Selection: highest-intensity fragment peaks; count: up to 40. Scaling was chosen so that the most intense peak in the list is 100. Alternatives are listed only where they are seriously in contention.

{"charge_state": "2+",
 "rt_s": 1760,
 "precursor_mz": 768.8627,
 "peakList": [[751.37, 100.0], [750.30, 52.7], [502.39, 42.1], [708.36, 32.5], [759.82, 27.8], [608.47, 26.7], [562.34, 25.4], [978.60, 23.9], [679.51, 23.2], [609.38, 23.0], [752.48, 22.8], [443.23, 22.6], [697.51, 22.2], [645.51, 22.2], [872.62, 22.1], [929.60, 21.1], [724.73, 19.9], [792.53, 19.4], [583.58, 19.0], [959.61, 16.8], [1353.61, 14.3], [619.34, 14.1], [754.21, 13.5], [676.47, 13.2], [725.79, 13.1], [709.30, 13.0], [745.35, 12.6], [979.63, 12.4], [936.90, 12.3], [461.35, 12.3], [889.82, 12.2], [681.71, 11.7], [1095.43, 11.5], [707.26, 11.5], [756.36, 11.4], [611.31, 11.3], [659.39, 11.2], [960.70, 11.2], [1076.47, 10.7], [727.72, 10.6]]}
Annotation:
y4 461.35
y5 +F 608.47
y6 +A 679.51
y7 +L 792.53
y9 +GE 978.60
b7 745.35
b9 +LA 929.60
y9 M+1 979.63
Interpretation: TAEEQGELAFQDAK
How sure: 85%
Modified residues: none
Formula: C65H101N17O26
Calculated monoisotopic mass: 1535.7104 Da
Precursor mass error: +0.3 ppm
Share of listed intensity explained: 18%
Bonds covered: 5 of 13
Observed mass: 1535.711 Da
Residues whose order the peaks leave open: T1-Q5, G6-E7, Q11-K14

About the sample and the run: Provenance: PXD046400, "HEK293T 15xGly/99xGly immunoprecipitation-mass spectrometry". This one is from Homo sapiens. Sample details: strain: HEK293T; material: cells; extract: anti-HA immunoprecipitate. Protease: trypsin. Instrument and fragmentation method: LTQ Orbitrap Elite, CID. MS2 resolution: low (0.5 m/z tolerance).